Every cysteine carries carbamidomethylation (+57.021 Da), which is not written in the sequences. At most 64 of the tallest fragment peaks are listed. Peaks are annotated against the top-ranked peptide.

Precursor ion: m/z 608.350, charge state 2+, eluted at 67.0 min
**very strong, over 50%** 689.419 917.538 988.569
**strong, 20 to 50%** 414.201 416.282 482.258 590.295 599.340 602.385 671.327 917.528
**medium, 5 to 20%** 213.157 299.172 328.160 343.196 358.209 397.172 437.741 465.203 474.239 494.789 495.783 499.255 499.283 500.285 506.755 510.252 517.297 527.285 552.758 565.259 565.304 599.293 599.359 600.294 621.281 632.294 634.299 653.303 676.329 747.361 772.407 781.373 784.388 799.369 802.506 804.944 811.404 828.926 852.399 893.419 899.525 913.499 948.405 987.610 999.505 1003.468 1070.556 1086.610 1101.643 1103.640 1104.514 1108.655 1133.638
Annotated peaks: y4 416.28, y6 602.39, y7 689.42, y8 802.51, y9 917.53, y10 988.57, y10^2 494.79, b3 299.17, b4 414.20, b5 527.29, b9 913.50, y9-H2O 899.53, b4-NH3 397.17, b5-NH3 510.25, precursor-H2O^2 599.34
Likeliest peptide: INAN[Deamidated]LSSVIGVK - 98%
Chemical formula: C53H94N14O18; Theoretical neutral mass: 1214.6871 Da; Matched intensity: 39%; Measured neutral mass: 1214.685 Da

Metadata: Organism of origin: Flavobacterium johnsoniae. Recorded for this sample: medium: CYE medium. Digestion of the proteins employed trypsin. Acquisition instrument: timsTOF Pro.